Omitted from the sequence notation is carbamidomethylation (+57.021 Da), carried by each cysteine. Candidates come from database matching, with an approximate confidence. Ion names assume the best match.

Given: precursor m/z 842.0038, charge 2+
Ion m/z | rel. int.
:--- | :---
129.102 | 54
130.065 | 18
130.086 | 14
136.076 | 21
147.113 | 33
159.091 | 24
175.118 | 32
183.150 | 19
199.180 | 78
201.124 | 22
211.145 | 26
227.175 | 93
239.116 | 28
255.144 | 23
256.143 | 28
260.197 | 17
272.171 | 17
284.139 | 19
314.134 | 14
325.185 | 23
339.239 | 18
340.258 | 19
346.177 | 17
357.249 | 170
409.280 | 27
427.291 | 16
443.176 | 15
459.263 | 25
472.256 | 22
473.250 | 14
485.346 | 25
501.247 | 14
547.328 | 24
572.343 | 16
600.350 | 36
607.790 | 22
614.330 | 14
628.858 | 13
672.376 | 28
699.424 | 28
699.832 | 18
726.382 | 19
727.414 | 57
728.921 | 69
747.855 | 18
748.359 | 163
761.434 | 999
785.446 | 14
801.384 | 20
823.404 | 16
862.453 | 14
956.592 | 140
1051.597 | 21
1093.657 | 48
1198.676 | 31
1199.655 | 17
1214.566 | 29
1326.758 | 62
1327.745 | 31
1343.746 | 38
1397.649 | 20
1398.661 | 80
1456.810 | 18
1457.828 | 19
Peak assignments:
* 147.11 = y1
* 260.20 = y2
* 357.25 = y3
* 485.35 = y4
* 956.59 = y8
* 1093.66 = y9
* 547.33 = y9(2+)
* 628.86 = y10(2+)
* 1343.75 = y11
* 672.38 = y11(2+)
* 728.92 = y12(2+)
* 227.18 = b2
* 340.26 = b3
* 427.29 = b4
* 727.41 = b6
* 1051.60 = b9
* 1326.76 = b11
* 129.10 = y1-H2O
* 130.09 = y1-NH3
* 339.24 = y3-H2O
* 409.28 = b4-H2O
* 572.34 = b5-H2O
* 199.18 = a2
* 325.19 = int PNI
* 472.26 = int PNIF
* 501.25 = int ISYH
* 600.35 = int PNIFK
* 136.08 = imm(Y)
Call: LIISYHPNIFKPLK
Conf.: very high, 99%
Precursor mass error: +0.7 ppm
Residues the ladder does not order: P7-I9

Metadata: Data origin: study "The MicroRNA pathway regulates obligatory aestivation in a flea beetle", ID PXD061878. The sample material stems from Psylliodes chrysocephalus. Conditions of this sample: material: whole body, adult females (pool of 4). Proteolysis was carried out with trypsin. These are HCD spectra acquired on Q Exactive.